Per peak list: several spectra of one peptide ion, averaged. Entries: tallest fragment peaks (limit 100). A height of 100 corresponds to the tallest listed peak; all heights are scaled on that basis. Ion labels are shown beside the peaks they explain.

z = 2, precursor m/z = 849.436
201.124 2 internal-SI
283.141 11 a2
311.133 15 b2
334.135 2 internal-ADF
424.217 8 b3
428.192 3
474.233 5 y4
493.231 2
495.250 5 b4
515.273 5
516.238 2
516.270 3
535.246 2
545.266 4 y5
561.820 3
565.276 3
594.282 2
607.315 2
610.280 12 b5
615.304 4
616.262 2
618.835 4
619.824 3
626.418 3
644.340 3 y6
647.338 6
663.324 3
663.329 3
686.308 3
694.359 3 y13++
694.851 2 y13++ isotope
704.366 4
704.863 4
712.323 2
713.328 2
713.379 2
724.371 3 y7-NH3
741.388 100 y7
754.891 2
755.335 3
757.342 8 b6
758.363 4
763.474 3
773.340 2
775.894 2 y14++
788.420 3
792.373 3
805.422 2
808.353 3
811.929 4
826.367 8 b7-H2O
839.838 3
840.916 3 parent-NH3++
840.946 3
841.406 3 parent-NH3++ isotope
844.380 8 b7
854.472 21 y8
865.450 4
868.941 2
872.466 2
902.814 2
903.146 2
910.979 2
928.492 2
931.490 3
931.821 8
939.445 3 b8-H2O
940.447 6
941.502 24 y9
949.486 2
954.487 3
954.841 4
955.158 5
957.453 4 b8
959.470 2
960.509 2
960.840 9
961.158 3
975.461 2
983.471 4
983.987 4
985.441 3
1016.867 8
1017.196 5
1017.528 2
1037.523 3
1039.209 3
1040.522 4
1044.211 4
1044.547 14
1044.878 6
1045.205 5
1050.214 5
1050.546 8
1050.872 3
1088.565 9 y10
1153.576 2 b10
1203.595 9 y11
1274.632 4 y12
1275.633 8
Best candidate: FYLADFSIPVANANR
Match confidence: very high, 99%
PTMs: none; Explained intensity: 52%; Backbone bonds with an ion: 11 of 14; Order not fixed by the main ion series: N12-R15

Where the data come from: Taxon: Zea mays. MS/MS fragmentation: CID.